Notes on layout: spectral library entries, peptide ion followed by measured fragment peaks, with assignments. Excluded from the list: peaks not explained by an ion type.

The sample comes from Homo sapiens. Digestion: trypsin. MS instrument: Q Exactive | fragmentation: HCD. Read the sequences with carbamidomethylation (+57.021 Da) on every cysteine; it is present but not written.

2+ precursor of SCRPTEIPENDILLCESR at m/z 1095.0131
mz 112.0865 | i 509 | ann Imm-R-17
mz 133.0426 | i 257 | ann Imm-C(cam)
mz 157.1080 | i 155 | ann y1-18
mz 158.0917 | i 328 | ann y1-17
mz 171.1120 | i 127 | ann int(PT-28)
mz 175.1182 | i 719 | ann y1
mz 181.0962 | i 204 | ann int(PT-18)
mz 199.1066 | i 295 | ann int(PT)
mz 220.0743 | i 149 | ann a2
mz 227.1011 | i 243 | ann int(PE)
mz 227.1735 | i 103 | ann int(IL)
mz 245.1232 | i 172 | ann y2-17
mz 248.0688 | i 547 | ann b2
mz 262.1498 | i 959 | ann y2
mz 274.1213 | i 101 | ann int(LC)
mz 290.0795 | i 180 | ann int(CE)
mz 310.1390 | i 330 | ann int(PTE-18)
mz 328.1488 | i 369 | ann int(PTE)
mz 341.1459 | i 214 | ann int(PEN)
mz 343.1601 | i 103 | ann int(NDI)
mz 376.1747 | i 203 | ann a3
mz 387.1436 | i 322 | ann b3-17
mz 391.1913 | i 117 | ann y3
mz 404.1689 | i 832 | ann b3
mz 456.1703 | i 963 | ann int(PEND)
mz 534.1963 | i 209 | ann y4-17
mz 551.2225 | i 211 | ann y4
mz 569.2515 | i 255 | ann int(PENDI)
mz 664.3112 | i 185 | ann y5
mz 703.3155 | i 266 | ann a6
mz 714.2812 | i 144 | ann b6-17
mz 731.3122 | i 766 | ann b6
mz 777.3863 | i 161 | ann y6
mz 816.3994 | i 223 | ann a7
mz 827.3700 | i 108 | ann b7-17
mz 844.3917 | i 592 | ann b7
mz 890.4715 | i 1000 | ann y7
mz 1070.4948 | i 201 | ann b9
mz 1086.0220 | i 189 | ann precursor-18^2
mz 1086.5131 | i 418 | ann precursor-17^2
mz 1119.5448 | i 216 | ann y9
mz 1299.5562 | i 986 | ann b11
mz 1345.6383 | i 758 | ann y11
mz 1458.7294 | i 262 | ann y12
mz 1525.7367 | i 108 | ann b13
mz 1785.8679 | i 358 | ann y15
Confidence: 0.99